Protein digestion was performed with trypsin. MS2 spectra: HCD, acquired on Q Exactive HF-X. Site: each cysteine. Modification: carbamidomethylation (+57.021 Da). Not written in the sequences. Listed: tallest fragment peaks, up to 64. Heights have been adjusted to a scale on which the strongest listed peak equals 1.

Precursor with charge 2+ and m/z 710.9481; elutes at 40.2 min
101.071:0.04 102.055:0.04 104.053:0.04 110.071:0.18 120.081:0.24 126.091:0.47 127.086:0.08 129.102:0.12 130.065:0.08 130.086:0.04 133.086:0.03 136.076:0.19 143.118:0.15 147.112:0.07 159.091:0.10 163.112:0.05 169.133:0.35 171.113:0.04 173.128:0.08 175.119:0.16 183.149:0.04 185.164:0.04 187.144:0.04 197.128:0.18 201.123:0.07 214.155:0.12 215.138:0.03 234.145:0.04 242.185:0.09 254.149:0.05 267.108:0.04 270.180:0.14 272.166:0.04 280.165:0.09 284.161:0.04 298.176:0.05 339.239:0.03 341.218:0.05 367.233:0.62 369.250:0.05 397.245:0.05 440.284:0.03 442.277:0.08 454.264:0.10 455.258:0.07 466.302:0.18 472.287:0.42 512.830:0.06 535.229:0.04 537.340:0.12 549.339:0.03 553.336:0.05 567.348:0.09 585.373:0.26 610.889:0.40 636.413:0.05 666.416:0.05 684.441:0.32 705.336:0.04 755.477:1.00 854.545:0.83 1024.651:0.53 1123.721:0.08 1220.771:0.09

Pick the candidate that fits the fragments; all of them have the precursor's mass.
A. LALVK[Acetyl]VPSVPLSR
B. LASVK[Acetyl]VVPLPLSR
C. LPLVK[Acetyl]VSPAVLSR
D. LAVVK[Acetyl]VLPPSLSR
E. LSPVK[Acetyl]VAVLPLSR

Option E: LSPVK[Acetyl]VAVLPLSR. Matches among the b and y ions: 2 for A, 3 for B, 2 for C, 1 for D and 16 for E.

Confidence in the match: firm, 99%
Annotation:
- 126.091: Imm-K(ac)-NH3
- 143.118: Imm-K(ac)
- 169.133: internal-PV-CO
- 171.113: internal-VA
- 173.128: a2
- 175.119: y1
- 197.128: internal-PV
- 201.123: b2
- 270.180: a3
- 280.165: b3-H2O
- 284.161: internal-SPV
- 298.176: b3
- 341.218: internal-K[Acetyl]VA
- 367.233: internal-PVK[Acetyl]
- 369.250: a4
- 397.245: b4
- 440.284: internal-VK[Acetyl]VA
- 454.264: internal-SPVK[Acetyl]
- 455.258: y4-NH3
- 466.302: b9-H2O^2
- 472.287: y4
- 512.830: y9^2
- 537.340: internal-PVK[Acetyl]VA
- 549.339: b5-H2O
- 567.348: b5
- 585.373: y5
- 610.889: y11^2
- 666.416: b6
- 684.441: y6
- 755.477: y7
- 854.545: y8
- 1024.651: y9
- 1123.721: y10
- 1220.771: y11